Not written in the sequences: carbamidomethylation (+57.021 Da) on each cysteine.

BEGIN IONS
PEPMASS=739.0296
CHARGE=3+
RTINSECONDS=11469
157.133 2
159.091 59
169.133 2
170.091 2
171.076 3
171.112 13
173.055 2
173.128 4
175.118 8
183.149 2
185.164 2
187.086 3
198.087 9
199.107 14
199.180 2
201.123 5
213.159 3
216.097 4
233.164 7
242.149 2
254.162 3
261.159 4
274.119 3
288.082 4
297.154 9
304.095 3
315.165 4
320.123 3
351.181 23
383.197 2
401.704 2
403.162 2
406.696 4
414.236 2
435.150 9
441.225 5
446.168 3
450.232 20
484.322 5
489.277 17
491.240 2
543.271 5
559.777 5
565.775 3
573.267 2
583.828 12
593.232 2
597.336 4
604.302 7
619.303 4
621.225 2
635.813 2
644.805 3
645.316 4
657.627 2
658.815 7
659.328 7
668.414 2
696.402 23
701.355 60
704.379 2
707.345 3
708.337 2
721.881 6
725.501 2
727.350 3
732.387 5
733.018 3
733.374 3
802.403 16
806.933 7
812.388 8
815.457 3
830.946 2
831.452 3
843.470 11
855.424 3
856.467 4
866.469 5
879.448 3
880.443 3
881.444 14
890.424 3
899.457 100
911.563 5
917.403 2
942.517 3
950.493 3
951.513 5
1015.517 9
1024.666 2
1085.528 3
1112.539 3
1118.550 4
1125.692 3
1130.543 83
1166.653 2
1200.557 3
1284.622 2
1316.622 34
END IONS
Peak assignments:
| m/z | ion |
|---|---|
| 175.118 | y1 |
| 489.277 | y5 |
| 604.302 | y6 |
| 701.355 | y7 |
| 351.181 | y7++ |
| 802.403 | y8 |
| 401.704 | y8++ |
| 899.457 | y9 |
| 450.232 | y9++ |
| 1085.528 | y10 |
| 543.271 | y10++ |
| 1200.557 | y11 |
| 1015.517 | b9 |
| 1130.543 | b10 |
| 565.775 | b10++ |
| 1316.622 | b11 |
| 658.815 | b11++ |
| 707.345 | b12++ |
| 881.444 | y9-H2O |
| 441.225 | y9-H2O++ |
| 1112.539 | b10-H2O |
| 733.018 | parent-H2O+++ |
| 171.112 | int PT-CO |
| 173.055 | int GD |
| 198.087 | int GTG-H2O |
| 199.107 | int PT |
| 216.097 | int GTG |
| 242.149 | int QL |
| 315.165 | int GTGV |
| 159.091 | imm. W |
Top hit: REQLQVFGGDWPTPDGTGVR (confidence 90%)
Modifications: none | Molecular formula: C97H147N29O31 | Calculated monoisotopic mass: 2214.0818 Da | Mass error: -6.7 ppm | Explained intensity: 66% | Bond coverage: 8 of 19 | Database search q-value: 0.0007 | Neutral mass: 2214.067 Da

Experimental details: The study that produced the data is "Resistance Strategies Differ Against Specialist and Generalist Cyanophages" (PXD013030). Protease: trypsin. The fragmentation method was HCD, and the measurements were made on Q Exactive.